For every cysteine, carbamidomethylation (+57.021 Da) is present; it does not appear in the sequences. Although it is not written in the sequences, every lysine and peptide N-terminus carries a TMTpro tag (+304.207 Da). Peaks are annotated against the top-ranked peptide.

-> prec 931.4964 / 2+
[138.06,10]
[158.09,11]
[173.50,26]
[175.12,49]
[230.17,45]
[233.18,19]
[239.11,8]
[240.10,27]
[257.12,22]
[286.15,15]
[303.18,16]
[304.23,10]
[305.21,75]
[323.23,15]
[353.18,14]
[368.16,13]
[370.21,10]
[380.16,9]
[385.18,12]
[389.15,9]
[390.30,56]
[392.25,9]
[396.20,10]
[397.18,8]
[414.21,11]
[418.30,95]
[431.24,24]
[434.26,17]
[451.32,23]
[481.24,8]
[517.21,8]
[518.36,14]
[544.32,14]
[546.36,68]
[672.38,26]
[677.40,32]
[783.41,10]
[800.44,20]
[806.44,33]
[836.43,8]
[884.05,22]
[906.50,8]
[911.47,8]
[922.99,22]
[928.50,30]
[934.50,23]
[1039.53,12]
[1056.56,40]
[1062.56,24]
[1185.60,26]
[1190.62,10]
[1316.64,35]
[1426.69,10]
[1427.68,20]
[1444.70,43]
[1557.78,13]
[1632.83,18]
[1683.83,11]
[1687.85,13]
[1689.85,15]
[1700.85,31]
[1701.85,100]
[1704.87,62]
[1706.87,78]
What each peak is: y_1+ (175.12), y_2+ (303.18), y_3+ (431.24), y_4+ (544.32), y_5+ (672.38), y_6+ (800.44), y_7+ (928.50), y_8+ (1056.56), y_9+ (1185.60), y_10+ (1316.64), y_11+ (1444.70), b_1+ (418.30), b_2+ (546.36), b_3+ (677.40), b_4+ (806.44), b_5+ (934.50), b_6+ (1062.56), b_7+ (1190.62), y_1-NH3+ (158.09), y_2-NH3+ (286.15), y_3-NH3+ (414.21), y_6-NH3+ (783.41), y_7-NH3+ (911.47), y_8-NH3+ (1039.53), y_11-H2O+ (1426.69), y_11-NH3+ (1427.68), a_1+ (390.30), a_2+ (518.36), a_5+ (906.50), precursor-NH3++ (922.99), QQ internal (257.12), QQL internal (370.21), QQQ internal (385.18), QME internal (389.15), QMEQ internal (517.21), tag ion (305.21)
Top candidate: LQMEQQQQLQQR
Estimated confidence: 99%
Modifications: only the fixed ones
Calculated mass: 1860.9801 Da
Explained intensity: 59%
Cleavages seen: 11 of 11
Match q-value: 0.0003
Organism: Rattus norvegicus

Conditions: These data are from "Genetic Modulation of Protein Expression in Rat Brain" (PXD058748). Sample source (organism): Rattus norvegicus. The sample: material: whole brain. Protein digestion was performed with trypsin. How were the spectra acquired? On Orbitrap Fusion, using HCD.